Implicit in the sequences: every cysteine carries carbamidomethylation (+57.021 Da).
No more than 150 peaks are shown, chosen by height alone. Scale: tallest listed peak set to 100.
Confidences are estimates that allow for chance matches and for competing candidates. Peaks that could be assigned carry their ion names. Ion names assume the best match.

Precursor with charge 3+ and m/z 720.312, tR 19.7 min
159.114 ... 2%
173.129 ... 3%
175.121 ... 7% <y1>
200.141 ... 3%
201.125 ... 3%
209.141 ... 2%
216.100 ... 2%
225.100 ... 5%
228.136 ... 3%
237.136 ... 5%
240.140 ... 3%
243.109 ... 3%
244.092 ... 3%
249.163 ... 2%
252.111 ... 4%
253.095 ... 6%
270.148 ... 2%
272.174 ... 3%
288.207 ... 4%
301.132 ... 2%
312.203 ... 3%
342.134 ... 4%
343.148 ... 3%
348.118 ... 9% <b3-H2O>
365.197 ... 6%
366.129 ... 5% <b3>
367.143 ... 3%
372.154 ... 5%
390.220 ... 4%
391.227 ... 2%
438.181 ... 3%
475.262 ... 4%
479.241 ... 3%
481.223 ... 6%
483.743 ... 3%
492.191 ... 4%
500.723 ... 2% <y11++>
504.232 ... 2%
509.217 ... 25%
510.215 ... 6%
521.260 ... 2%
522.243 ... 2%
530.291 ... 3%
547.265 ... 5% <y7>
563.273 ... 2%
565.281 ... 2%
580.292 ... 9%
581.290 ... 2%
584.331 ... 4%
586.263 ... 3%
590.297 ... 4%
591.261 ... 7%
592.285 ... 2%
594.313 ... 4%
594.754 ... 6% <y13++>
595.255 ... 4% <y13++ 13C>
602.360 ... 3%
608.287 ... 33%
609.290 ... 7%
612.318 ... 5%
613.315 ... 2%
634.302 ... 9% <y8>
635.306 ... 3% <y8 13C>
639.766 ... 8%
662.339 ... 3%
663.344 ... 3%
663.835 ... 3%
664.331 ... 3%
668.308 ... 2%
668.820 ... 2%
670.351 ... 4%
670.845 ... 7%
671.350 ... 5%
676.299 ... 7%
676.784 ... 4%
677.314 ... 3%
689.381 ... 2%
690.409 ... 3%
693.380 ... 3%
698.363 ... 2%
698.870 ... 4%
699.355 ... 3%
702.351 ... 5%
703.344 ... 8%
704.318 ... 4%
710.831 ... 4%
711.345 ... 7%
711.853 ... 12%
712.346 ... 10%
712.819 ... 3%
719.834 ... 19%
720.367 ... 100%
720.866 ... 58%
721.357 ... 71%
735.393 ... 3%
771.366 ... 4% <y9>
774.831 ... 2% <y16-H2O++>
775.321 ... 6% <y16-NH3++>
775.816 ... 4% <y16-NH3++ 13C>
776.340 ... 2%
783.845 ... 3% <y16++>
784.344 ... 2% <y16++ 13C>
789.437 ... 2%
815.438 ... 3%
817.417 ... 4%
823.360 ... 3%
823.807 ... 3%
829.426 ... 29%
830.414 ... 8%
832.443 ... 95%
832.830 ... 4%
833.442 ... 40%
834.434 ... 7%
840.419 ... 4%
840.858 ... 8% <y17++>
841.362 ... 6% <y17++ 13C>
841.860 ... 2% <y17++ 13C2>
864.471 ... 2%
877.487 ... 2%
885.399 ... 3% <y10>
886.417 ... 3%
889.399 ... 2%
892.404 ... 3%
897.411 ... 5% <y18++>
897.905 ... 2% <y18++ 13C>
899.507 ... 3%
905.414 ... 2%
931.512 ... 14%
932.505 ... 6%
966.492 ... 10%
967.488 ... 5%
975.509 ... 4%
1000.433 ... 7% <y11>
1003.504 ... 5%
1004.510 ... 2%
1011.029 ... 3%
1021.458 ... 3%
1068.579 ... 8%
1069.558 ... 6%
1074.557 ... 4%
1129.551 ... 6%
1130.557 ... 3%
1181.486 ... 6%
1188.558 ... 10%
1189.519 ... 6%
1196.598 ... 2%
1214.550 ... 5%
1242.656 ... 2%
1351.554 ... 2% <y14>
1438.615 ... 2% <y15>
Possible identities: {"DSYLNQSYGMDNHSGGGGGSR": 0.90}
Modifications: none
Intensity explained: 10%
Bond coverage: 12 of 20
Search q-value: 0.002
Taxon: Homo sapiens
Neutral mass: 2157.914 Da
Order taken from the database: D1-Y3, G9-M10, G15-S20

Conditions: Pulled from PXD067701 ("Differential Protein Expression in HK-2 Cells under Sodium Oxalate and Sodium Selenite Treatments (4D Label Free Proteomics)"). The sample was obtained from Homo sapiens. Sample details: strain: HK-2; material: cells; treatment: sodium oxalate. Protease: trypsin. The peptide ions were fragmented by HCD; the mass spectrometer was Q Exactive.